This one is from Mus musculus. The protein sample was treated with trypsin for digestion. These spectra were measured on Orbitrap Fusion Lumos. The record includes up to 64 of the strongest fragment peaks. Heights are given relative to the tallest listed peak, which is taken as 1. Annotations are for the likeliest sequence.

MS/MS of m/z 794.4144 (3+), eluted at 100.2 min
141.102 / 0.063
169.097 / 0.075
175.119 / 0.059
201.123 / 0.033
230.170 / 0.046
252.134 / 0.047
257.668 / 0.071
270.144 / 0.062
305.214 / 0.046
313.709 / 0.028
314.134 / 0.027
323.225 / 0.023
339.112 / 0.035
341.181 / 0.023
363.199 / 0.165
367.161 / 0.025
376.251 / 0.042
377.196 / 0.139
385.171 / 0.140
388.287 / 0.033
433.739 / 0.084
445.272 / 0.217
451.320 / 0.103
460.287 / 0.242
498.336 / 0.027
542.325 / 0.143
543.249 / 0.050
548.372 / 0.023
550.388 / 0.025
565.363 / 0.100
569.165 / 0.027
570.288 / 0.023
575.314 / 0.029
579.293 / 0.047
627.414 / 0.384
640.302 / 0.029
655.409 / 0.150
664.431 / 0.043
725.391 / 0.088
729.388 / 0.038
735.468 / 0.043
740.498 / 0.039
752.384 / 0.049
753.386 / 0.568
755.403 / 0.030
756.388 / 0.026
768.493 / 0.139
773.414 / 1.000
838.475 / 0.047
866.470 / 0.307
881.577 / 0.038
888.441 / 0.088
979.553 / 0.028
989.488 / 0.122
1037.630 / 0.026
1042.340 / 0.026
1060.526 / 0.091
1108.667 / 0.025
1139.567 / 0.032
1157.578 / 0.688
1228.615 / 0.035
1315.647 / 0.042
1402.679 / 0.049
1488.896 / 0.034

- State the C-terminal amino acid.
  The residue is arginine (R).

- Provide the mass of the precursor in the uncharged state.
  Subtract 1.00728 from the m/z and multiply the result by 3: 2380.221 Da.

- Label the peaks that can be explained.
  175.119 -> y1 +R; 460.287 -> y4 +AIT; 575.314 -> y5 +D; 773.414 -> y7 +PT; 888.441 -> y8 +D; 989.488 -> y9 +T; 1060.526 -> y10 +A; 1157.578 -> y11 +P; 579.293 -> y11^2; 1228.615 -> y12 +A; 1315.647 -> y13 +S; 1402.679 -> y14 +S; 376.251 -> b1 +(tmtpro)-A; 543.249 -> b2 +S(ph); 640.302 -> b3 +P; 753.386 -> b4 +L; 866.470 -> b5 +L; 979.553 -> b6 +L; 755.403 -> y7-H2O; 756.388 -> y7-NH3; 1139.567 -> y11-H2O; 570.288 -> y11-H2O^2; 445.272 -> b2-H3PO4; 542.325 -> b3-H3PO4; 655.409 -> b4-H3PO4; 768.493 -> b5-H3PO4; 881.577 -> b6-H3PO4; 725.391 -> a4; 838.475 -> a5; 141.102 -> int. AP-CO; 169.097 -> int. AP; 201.123 -> int. LS; 252.134 -> int. PAT-H2O; 270.144 -> int. PAT; 314.134 -> int. TDP; 341.181 -> int. APAT; 385.171 -> int. PATD; 305.214 -> intact tag

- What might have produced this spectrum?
  (tmtpro)-AS(ph)PLLLSSAPATDPTDAITR (99%)

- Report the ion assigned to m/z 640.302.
  The annotation at m/z 640.302 is b3, which stands for the first 3 residues (ASP), charge 1+.

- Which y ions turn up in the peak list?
  y1, y4, y5, y7, y8, y9, y10, y11, y12, y13 and y14.

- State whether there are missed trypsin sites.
  Missed cleavages: none.